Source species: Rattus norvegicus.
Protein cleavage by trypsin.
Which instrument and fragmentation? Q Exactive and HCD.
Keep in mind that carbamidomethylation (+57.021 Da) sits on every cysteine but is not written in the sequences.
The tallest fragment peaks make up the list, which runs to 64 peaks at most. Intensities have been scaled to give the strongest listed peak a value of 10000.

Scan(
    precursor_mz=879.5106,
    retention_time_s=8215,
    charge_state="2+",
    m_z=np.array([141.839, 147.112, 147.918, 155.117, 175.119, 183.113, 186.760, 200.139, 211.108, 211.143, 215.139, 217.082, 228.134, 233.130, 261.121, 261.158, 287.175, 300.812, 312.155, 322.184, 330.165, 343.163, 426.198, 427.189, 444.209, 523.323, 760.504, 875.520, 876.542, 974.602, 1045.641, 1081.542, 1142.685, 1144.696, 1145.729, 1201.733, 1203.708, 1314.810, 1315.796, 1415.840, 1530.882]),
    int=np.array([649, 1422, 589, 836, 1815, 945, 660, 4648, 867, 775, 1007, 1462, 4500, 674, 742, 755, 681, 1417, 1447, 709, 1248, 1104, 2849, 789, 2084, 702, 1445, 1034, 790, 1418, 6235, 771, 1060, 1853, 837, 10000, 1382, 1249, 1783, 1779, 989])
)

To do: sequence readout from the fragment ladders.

The precursor ion (m/z 879.5106, charge 2+) has a neutral mass of 1757.007 Da.

The y ladder begins at 19.018 (water plus a proton) and is read from the C-terminus:
y1 175.119: +156.101 = R
y2 322.184: +147.065 = F
y ion 760.504: +438.320 = a stretch of undetermined residues
y ion 875.520: +115.016 = D
y ion 974.602: +99.082 = V
y ion 1045.641: +71.039 = A
y ion 1144.696: +99.055 = V
y ion 1201.733: +57.037 = G
y ion 1314.810: +113.077 = L/I
y ion 1415.840: +101.030 = T
y ion 1530.882: +115.042 = D
Beyond the last y ion, up to the whole peptide (MH+): 227.13 = a gap that may be A + R, or L/I + N, or Q + V (this step gives no order)

Take a proton (1.007) as the start and read the b series from the N-terminus:
b2 228.134: +227.127 = a gap that may be A + R, or L/I + N, or Q + V (this step gives no order)
b3 343.163: +115.029 = D
b4 444.209: +101.046 = T

Result: [227.127]DTLGVAVD[438.320]FR, incomplete where a mass is shown. I and L are not distinguished.

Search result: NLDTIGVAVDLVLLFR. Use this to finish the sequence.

227.127: NL, 227.127 by calculation
438.320: LVLL, 438.321 by calculation
Its calculated mass is 1757.009 Da, and the precursor gives 1757.007.

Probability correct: 99%
Peaks accounted for: y1 175.12 | a2 200.14 | b2-NH3 211.11 | int TI 215.14 | int DT 217.08 | b2 228.13 | int LF 261.16 | int LDT-H2O 312.16 | y2 322.18 | int LDT 330.17 | b3 343.16 | b4-H2O 426.20 | b4-NH3 427.19 | b4 444.21 | y9++ 523.32 | y6 760.50 | y7 875.52 | y8 974.60 | y9 1045.64 | y10 1144.70 | y11 1201.73 | y12 1314.81 | y13 1415.84 | y14 1530.88